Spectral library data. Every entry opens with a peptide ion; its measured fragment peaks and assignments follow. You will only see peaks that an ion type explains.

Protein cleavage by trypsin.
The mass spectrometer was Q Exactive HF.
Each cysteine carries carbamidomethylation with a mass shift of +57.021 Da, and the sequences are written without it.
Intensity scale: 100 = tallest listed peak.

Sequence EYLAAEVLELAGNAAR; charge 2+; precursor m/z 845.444
914.502   100 <y(9)>
293.113   76 <b(2)>
1142.609   74 <y(11)>
1213.650   70 <y(12)>
265.117   68 <a(2)>
488.254   67 <y(5)>
1013.569   67 <y(10)>
1284.681   66 <y(13)>
801.418   64 <y(8)>
672.378   63 <y(7)>
559.295   60 <y(6)>
388.186   46 <b(3)-H2O>
406.200   30 <b(3)>
459.223   27 <b(4)-H2O>
175.118   22 <y(1)>
272.124   19 <int AAE>
677.312   19 <b(6)>
530.259   18 <b(5)-H2O>
1397.778   17 <y(14)>
275.101   17 <b(2)-H2O>
201.086   9 <int AE>
431.233   8 <y(4)>
246.156   7 <y(2)>
655.363   7 <y(7)-NH3>
185.127   7 <int LA>
548.269   6 <b(5)>
348.191   6 <int YLA>
277.153   6 <int YL>
256.163   6 <int LAA>
776.388   6 <b(7)>
477.228   6 <b(4)>
317.194   5 <y(3)>
Estimated confidence: 99%